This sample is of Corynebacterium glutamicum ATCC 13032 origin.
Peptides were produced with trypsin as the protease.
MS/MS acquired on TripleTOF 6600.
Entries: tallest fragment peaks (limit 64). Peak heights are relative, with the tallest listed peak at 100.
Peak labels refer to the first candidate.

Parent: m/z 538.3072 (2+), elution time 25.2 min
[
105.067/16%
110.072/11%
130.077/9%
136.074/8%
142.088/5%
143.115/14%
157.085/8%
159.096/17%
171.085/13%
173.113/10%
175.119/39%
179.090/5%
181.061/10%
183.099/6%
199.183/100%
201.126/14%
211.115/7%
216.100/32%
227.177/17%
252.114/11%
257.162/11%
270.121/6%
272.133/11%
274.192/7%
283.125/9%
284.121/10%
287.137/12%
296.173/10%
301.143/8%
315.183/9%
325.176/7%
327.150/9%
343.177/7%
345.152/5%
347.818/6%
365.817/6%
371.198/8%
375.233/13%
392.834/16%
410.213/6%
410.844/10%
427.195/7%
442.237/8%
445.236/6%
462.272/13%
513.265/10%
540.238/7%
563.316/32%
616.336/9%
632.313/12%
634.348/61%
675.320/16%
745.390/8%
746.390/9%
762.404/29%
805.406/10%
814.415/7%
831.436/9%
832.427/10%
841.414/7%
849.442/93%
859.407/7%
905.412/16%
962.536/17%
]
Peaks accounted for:
- 175.119: y1
- 199.183: a2
- 216.100: internal SQ
- 227.177: b2
- 257.162: y2-NH3
- 274.192: y2
- 287.137: internal SQA
- 375.233: y3
- 445.236: y4-NH3
- 462.272: y4
- 563.316: y5
- 616.336: y6-H2O
- 634.348: y6
- 745.390: y7-NH3
- 762.404: y7
- 831.436: y8-H2O
- 832.427: y8-NH3
- 849.442: y8
- 962.536: y9
What it could be:
1. LLSQATSTVR - 0.99
Calculated mass: 1074.6033 Da | Precursor error: -3.2 ppm | Explained intensity: 55% | Bond coverage: 9 of 9 | From protein: 3-oxoacyl-(Acyl-carrier-protein) synthase (Cgl2495, Q8NMS0) | Species: Corynebacterium glutamicum | Observed mass: 1074.600 Da